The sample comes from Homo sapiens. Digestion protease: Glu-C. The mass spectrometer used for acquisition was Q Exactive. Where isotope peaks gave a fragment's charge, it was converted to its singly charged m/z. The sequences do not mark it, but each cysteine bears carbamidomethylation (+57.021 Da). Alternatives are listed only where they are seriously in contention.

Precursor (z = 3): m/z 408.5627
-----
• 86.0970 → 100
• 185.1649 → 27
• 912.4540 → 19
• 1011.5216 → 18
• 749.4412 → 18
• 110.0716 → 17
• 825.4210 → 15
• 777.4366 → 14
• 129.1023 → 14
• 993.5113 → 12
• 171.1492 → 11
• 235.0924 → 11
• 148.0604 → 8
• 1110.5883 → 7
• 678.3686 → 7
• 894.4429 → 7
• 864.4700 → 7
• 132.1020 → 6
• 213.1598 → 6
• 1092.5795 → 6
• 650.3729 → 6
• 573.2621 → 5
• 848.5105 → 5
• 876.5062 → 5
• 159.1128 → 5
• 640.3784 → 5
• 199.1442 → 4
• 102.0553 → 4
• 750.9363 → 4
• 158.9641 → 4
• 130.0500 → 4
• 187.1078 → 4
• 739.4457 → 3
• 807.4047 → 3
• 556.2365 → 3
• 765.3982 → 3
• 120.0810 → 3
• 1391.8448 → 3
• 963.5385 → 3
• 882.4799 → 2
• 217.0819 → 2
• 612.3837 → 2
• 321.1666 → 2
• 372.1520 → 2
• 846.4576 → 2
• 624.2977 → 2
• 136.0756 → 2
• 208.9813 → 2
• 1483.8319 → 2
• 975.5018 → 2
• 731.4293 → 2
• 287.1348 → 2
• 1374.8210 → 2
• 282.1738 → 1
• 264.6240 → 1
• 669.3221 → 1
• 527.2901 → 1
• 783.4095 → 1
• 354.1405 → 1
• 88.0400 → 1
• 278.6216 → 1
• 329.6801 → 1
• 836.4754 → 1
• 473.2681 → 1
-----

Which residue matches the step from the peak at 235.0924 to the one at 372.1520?
The residue mass of histidine (H) is 137.0589, which matches the gap of 137.0596.

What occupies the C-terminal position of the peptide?
Glutamate, E.

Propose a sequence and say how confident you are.
IVVSPRSLHSE (prob. 99%)

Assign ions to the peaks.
{"L/I immonium": 86.0970, "E immonium": 102.0553, "H immonium": 110.0716, "y1-18": 130.0500, "y1": 148.0604, "internal VS-28": 159.1128, "internal VV-28": 171.1492, "a2": 185.1649, "internal VS": 187.1078, "internal VV": 199.1442, "b2": 213.1598, "y2-18": 217.0819, "y2": 235.0924, "y3-18": 354.1405, "y3": 372.1520, "internal PRSLHS": 678.3686, "b7": 739.4457, "y7-18": 807.4047, "y7": 825.4210, "y8-18": 894.4429, "y8": 912.4540, "y9-18": 993.5113, "y9": 1011.5216, "y10-18": 1092.5795, "y10": 1110.5883}

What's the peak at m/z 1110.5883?
The ion y10 accounts for m/z 1110.5883: the last 10 residues (VVSPRSLHSE), charge 1+.